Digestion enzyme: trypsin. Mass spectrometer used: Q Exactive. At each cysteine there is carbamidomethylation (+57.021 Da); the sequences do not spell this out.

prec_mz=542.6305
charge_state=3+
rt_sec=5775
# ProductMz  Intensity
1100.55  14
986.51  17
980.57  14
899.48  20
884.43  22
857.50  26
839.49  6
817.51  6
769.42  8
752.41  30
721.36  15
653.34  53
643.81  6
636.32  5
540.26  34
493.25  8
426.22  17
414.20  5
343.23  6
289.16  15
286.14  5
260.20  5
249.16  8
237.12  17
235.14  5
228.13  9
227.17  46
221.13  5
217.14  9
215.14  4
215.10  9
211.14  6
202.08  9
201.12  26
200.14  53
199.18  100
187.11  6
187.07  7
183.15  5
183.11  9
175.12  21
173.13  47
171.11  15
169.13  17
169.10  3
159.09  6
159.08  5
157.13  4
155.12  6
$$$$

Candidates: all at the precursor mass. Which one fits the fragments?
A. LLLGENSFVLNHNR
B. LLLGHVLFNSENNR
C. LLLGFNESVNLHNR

A: LLLGENSFVLNHNR.

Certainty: 99%
Peak labels:
159.08	internal GE-CO
171.11	internal LG
175.12	y1
187.07	internal GE
199.18	a2
200.14	internal LN-CO
202.08	internal NS
227.17	b2
228.13	internal LN
289.16	y2
414.20	internal LGEN
426.22	y3
540.26	y4
636.32	y5-NH3
643.81	y11²⁺
653.34	y5
752.41	y6
899.48	y7
986.51	y8
1100.55	y9